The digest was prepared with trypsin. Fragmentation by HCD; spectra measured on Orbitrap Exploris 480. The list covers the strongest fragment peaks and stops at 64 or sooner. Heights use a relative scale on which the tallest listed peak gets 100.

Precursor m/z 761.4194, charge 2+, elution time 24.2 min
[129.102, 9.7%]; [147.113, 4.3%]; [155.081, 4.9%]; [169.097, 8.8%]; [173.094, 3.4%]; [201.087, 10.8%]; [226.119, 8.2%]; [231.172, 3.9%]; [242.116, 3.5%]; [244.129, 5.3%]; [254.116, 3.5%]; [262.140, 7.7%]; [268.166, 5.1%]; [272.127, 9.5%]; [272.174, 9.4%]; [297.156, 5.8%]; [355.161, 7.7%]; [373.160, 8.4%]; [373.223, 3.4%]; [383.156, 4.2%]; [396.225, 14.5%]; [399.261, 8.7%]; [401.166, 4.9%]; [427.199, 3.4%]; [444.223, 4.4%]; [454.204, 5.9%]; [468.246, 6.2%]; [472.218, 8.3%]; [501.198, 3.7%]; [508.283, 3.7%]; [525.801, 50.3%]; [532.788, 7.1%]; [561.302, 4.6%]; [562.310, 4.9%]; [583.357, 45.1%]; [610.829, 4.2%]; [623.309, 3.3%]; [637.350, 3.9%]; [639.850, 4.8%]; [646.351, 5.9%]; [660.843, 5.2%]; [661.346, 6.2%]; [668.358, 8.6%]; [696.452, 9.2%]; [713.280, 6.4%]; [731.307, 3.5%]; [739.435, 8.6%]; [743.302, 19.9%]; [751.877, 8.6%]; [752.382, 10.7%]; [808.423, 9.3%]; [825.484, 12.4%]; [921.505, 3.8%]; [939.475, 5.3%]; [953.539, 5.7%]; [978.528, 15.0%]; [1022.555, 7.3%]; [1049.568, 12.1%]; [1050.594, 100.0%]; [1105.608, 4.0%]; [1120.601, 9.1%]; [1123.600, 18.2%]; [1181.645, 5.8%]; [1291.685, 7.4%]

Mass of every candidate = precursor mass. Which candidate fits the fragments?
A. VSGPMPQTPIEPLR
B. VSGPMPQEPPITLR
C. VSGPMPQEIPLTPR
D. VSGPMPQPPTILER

Answer: C
Matching the b and y ions to the spectrum gives 9 for A, 10 for B, 14 for C and 9 for D.

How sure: fairly confident
Annotation:
y2	272.174
y3	373.223
y5	583.357
y6	696.452
y7	825.484
y8	953.539
y9	1050.594
y9++	525.801
y10	1181.645
y11++	639.850
y12++	668.358
b3	244.129
b5	472.218
b9	939.475
b2-H2O	169.097
b3-H2O	226.119
b5-H2O	454.204
internal GP	155.081
internal SGP	242.116
internal PQE	355.161
internal PQEI	468.246